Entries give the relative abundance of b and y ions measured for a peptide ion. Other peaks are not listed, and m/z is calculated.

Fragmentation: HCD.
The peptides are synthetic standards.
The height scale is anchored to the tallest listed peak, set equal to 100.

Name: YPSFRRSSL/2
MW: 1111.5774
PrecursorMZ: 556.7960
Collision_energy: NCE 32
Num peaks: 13
132.102 13 y1
219.134 11 y2
261.123 30 b2
348.155 9 b3
383.222 11 y6^2
404.217 15 b6^2
426.738 9 y7^2
447.733 17 b7^2
462.267 15 y4
475.264 100 y8^2
491.249 72 b8^2
852.469 13 y7
949.521 15 y8

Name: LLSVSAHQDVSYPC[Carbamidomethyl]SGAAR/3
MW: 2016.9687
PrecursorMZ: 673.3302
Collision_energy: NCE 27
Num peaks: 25
175.119 6 y1
227.175 18 b2
314.207 4 b3
359.669 71 y7^2
374.215 4 y4
441.200 12 y8^2
461.247 10 y5
476.248 4 b9^2
569.299 4 b11^2
621.277 14 y6
718.330 100 y7
724.323 6 y13^2
759.841 2 y14^2
803.357 12 y15^2
852.892 10 y16^2
881.393 8 y8
896.408 63 y17^2
951.489 6 b9
952.950 10 y18^2
968.425 12 y9
1050.558 6 b10
1067.494 2 y10
1137.590 16 b11
1182.521 4 y11
1300.653 8 b12

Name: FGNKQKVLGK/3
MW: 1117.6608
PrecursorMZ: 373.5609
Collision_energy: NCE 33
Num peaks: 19
147.113 46 y1
159.113 3 y3^2
204.134 100 y2
205.097 19 b2
317.218 64 y3
319.140 6 b3
352.198 4 b6^2
400.771 16 y7^2
401.732 6 b7^2
416.287 34 y4
447.235 5 b4
457.793 11 y8^2
486.303 39 y9^2
544.382 24 y5
575.294 14 b5
672.440 22 y6
703.389 3 b6
800.535 10 y7
802.457 3 b7

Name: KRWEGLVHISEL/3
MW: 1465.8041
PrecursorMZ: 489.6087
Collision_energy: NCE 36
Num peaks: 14
132.102 39 y1
261.145 2 y2
285.203 3 b2
385.719 4 b6^2
435.253 7 b7^2
503.783 100 b8^2
560.325 13 b9^2
600.325 6 b4
603.841 9 b10^2
657.347 4 b5
668.362 3 b11^2
770.431 17 b6
869.499 53 b7
1006.558 9 b8

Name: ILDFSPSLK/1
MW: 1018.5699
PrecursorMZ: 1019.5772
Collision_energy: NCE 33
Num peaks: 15
147.113 3 y1
227.175 5 b2
260.197 10 y2
342.202 18 b3
347.229 7 y3
444.282 100 y4
489.271 3 b4
531.314 25 y5
576.303 7 b5
673.356 1 b6
678.382 21 y6
760.388 3 b7
793.409 11 y7
873.472 2 b8
906.493 5 y8

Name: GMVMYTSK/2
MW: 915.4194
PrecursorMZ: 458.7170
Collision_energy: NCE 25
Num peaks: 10
147.113 3 y1
189.069 43 b2
234.145 7 y2
288.138 16 b3
335.193 11 y3
364.686 16 y6^2
430.206 2 y7^2
498.256 32 y4
629.296 75 y5
728.365 100 y6

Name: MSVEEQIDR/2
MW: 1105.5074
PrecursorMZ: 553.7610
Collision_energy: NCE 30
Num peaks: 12
175.119 16 y1
219.080 33 b2
290.146 14 y2
318.148 5 b3
403.230 12 y3
444.725 7 y7^2
447.191 4 b4
531.289 25 y4
660.331 57 y5
789.374 100 y6
888.442 61 y7
975.474 73 y8

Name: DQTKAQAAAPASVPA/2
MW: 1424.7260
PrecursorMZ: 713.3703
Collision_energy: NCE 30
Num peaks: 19
187.108 100 y2
244.093 3 b2
286.176 2 y3
345.140 2 b3
407.706 6 b8^2
443.225 6 b9^2
491.751 3 b10^2
527.270 4 b11^2
541.298 9 y6
544.273 2 b5
612.335 2 y7
672.331 4 b6
743.368 5 b7
814.405 9 b8
885.442 49 b9
982.495 1 b10
1053.532 3 b11
1140.564 4 b12
1239.633 19 b13

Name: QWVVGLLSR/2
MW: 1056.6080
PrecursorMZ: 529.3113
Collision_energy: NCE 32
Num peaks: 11
175.119 7 y1
262.151 7 y2
315.145 12 b2
322.708 2 y6^2
375.235 13 y3
414.214 8 b3
488.319 10 y4
545.341 100 y5
644.409 90 y6
743.477 74 y7
929.557 5 y8

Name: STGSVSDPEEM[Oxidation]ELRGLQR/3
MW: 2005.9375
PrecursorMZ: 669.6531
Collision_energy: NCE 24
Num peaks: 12
189.087 16 b2
246.108 2 b3
333.140 6 b4
432.209 4 b5
574.298 1 y9^2
634.268 3 b7
687.346 57 y11^2
744.859 22 y12^2
788.375 100 y13^2
837.909 31 y14^2
881.425 16 y15^2
909.936 76 y16^2

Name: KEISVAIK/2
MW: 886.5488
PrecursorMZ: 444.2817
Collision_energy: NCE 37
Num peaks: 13
147.113 100 y1
258.145 65 b2
260.197 48 y2
331.234 44 y3
371.229 63 b3
430.302 17 y4
458.261 7 b4
517.334 37 y5
557.329 20 b5
628.366 26 b6
630.419 46 y6
741.451 9 b7
759.461 41 y7

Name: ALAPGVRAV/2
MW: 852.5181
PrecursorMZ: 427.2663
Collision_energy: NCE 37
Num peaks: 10
118.086 2 y1
185.128 66 b2
189.123 1 y2
256.166 3 b3
299.687 50 y6^2
345.224 5 y3
444.293 9 y4
501.314 90 y5
598.367 100 y6
669.404 31 y7